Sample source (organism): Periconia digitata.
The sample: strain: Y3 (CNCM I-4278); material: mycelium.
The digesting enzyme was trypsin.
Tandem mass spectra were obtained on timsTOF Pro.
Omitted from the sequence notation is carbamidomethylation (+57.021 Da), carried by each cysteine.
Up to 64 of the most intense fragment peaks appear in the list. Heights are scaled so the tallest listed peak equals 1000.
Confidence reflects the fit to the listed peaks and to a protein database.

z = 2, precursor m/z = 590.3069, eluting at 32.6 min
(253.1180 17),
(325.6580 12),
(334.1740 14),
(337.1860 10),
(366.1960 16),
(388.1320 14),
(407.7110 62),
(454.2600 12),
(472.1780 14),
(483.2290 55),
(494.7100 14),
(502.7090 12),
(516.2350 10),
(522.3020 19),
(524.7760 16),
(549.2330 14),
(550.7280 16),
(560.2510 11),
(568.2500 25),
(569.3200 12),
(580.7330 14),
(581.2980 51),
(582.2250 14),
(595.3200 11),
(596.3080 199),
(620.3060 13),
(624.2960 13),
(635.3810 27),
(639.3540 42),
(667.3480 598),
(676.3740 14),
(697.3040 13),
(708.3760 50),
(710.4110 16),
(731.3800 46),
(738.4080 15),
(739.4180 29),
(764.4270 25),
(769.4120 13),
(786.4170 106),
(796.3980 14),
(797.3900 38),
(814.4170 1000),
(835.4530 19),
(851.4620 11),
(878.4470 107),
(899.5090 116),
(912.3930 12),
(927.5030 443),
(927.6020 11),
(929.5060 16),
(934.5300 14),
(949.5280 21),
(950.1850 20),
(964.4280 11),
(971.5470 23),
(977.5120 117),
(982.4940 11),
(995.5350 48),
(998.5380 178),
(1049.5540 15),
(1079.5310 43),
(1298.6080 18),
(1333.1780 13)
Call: RDPNLAFIAY
Est. probability: 99%
PTMs: none; Elemental formula: C55H82N14O15; Calculated mass: 1178.6084 Da; Precursor error: -7.8 ppm; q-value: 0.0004; Measured neutral mass: 1178.599 Da; Peptide ends: one end was not made by the enzyme; Residues whose order the peaks leave open: R1-N4
Annotation: 253.1180 = y2, 334.1740 = b6 2+, 366.1960 = y3, 407.7110 = b7 2+, 483.2290 = b4, 581.2980 = p-H2O 2+, 596.3080 = b5, 639.3540 = a6, 667.3480 = b6, 786.4170 = a7, 796.3980 = b7-H2O, 797.3900 = b7-NH3, 814.4170 = b7, 899.5090 = a8, 927.5030 = b8, 998.5380 = b9